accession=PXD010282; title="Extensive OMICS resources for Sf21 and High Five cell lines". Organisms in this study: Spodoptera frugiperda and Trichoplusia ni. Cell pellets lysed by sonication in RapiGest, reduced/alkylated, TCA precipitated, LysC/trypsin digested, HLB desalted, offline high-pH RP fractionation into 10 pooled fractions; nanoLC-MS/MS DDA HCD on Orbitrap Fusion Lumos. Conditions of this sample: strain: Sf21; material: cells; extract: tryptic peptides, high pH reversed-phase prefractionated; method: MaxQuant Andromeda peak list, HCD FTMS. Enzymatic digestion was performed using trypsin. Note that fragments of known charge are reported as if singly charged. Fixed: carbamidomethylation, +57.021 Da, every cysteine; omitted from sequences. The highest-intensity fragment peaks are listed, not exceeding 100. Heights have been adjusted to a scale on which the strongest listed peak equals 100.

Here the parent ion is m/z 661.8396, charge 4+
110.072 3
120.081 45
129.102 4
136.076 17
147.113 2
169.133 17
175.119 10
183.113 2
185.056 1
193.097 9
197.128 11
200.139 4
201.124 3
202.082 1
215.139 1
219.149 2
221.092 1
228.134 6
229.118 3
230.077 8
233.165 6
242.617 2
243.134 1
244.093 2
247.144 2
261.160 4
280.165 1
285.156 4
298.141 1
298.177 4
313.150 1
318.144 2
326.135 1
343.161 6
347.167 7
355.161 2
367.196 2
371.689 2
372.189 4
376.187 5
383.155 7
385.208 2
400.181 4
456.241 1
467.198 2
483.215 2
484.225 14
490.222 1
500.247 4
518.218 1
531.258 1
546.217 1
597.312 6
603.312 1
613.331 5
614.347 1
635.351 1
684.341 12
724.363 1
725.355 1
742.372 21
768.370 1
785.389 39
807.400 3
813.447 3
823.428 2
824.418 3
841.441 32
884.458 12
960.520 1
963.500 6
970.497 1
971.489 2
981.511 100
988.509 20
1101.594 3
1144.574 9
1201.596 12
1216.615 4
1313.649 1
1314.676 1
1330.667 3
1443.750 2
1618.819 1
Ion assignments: 175.12 is y1, 347.17 is y3, 484.23 is y4, 242.62 is y4 2+, 597.31 is y5, 684.34 is y6, 785.39 is y7, 884.46 is y8, 981.51 is y9, 1144.57 is y10, 1201.60 is y11, 1314.68 is y12, 372.19 is b4, 500.25 is b5, 613.33 is b6, 742.37 is b7, 371.69 is b7 2+, 841.44 is b8, 988.51 is b9, 1101.59 is b10, 1216.62 is b11, 1330.67 is b12, 1443.75 is b13, 467.20 is y4-NH3, 768.37 is y7-NH3, 963.50 is y9-H2O, 120.08 is b3-H2O 2+, 355.16 is b4-NH3, 483.22 is b5-NH3, 724.36 is b7-H2O, 823.43 is b8-H2O, 824.42 is b8-NH3, 970.50 is b9-H2O, 971.49 is b9-NH3, 813.45 is a8, 960.52 is a9, 169.13 is int. PV-CO, 183.11 is int. VT-H2O, 193.10 is int. GY-CO, 197.13 is int. PV, 200.14 is int. NL-CO, 201.12 is int. VT, 202.08 is int. DN-CO, 215.14 is int. LE-CO, 219.15 is int. VF-CO, 221.09 is int. GY, 228.13 is int. NL, 229.12 is int. EV, 230.08 is int. DN, 233.17 is int. FL-CO, 243.13 is int. LE, 244.09 is int. DQ, 247.14 is int. VF, 261.16 is int. FL, 280.17 is int. PVT-H2O, 285.16 is int. NLG, 298.18 is int. PVT, 318.14 is int. GYP, 343.16 is int. LDN, 376.19 is int. EVF, 385.21 is int. PVTS, 400.18 is int. DNLG, 635.35 is int. PVTSIH, 110.07 is H immonium, 136.08 is Y immonium
Leading candidate: KGADQLEVFLDNLGYPVTSIHGDR (99%)
PTMs: none; Precursor mass error: +0.0 ppm; Share of listed intensity explained: 94%; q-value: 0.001; Protein: RNA helicase (LOC118262446, A0A9R0EEX5); Protein positions: 532-555; Species: Spodoptera frugiperda; Order not shown by the fragments: K1-D4, G22-D23